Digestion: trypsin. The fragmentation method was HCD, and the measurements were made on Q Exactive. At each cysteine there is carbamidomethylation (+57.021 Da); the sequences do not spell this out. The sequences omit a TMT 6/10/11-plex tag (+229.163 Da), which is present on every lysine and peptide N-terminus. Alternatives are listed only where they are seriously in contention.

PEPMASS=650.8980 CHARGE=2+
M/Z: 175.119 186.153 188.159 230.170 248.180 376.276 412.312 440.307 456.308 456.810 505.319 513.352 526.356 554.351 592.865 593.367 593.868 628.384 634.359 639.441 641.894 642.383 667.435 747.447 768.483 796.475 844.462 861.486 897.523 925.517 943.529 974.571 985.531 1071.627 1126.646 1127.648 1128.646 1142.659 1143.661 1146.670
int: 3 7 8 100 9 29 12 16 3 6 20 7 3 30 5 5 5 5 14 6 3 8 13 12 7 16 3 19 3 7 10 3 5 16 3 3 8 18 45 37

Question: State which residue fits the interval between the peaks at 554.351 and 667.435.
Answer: The observed gap, 113.084, agrees with the residue mass of leucine or isoleucine (L/I), 113.084.

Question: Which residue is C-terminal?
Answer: Residue: lysine (K).

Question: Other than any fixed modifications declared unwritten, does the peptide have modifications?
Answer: Nope.

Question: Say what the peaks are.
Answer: {"cleaved tag": 230.170, "y1": 376.276, "a2": 412.312, "b2": 440.307, "y2": 505.319, "a3": 526.356, "b3": 554.351, "y3": 634.359, "a4": 639.441, "prec-H2O 2+": 641.894, "prec-NH3 2+": 642.383, "b4": 667.435, "y4": 747.447, "a5": 768.483, "b5": 796.475, "y5-NH3": 844.462, "y5": 861.486, "a6": 897.523, "b6": 925.517, "y6": 974.571}

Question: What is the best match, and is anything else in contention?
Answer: PLNLEEK (high)

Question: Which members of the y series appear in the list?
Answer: y1, y2, y3, y4, y5 and y6.

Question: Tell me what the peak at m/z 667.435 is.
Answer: The identity of the m/z 667.435 peak is b4: the first 4 residues (PLNL), charge 1+.

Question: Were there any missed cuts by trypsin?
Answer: Missed sites: 0.

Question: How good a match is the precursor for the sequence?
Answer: m/z calculated: 650.8975. Resulting error: +0.8 ppm.